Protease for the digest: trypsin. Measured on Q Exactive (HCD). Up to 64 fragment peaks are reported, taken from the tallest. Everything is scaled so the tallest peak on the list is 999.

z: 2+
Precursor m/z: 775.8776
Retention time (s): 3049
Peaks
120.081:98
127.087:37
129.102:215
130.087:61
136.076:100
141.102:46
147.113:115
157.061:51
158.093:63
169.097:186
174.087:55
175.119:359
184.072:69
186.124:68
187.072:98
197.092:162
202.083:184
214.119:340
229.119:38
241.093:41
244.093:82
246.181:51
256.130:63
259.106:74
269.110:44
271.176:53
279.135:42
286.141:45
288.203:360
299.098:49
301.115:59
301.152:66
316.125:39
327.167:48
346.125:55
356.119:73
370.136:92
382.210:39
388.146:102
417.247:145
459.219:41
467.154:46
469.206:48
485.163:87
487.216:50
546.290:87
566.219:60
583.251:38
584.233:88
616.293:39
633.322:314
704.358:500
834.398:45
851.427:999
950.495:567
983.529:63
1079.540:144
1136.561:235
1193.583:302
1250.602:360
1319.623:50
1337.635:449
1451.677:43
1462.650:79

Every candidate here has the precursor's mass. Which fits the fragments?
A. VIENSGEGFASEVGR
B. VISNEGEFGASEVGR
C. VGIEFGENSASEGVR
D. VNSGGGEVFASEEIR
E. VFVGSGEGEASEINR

VNSGGGEVFASEEIR, labeled D.

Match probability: 99%
Annotation: imm. F (120.081); y1-NH3 (158.093); internal-NS-CO (174.087); y1 (175.119); internal-NS-H2O (184.072); a2 (186.124); internal-GE (187.072); b2-NH3 (197.092); internal-NS (202.083); b2 (214.119); internal-EV (229.119); internal-NSG-H2O (241.093); internal-GGE (244.093); internal-NSG (259.106); y2-NH3 (271.176); internal-GEV (286.141); y2 (288.203); internal-GGGE (301.115); b3 (301.152); internal-NSGG (316.125); internal-SEE (346.125); y3 (417.247); y4 (546.290); b7-H2O (583.251); b7-NH3 (584.233); y5-NH3 (616.293); y5 (633.322); y6 (704.358); y7-NH3 (834.398); y7 (851.427); y8 (950.495); y9 (1079.540); y10 (1136.561); y11 (1193.583); y12 (1250.602); y13-H2O (1319.623); y13 (1337.635); y14 (1451.677)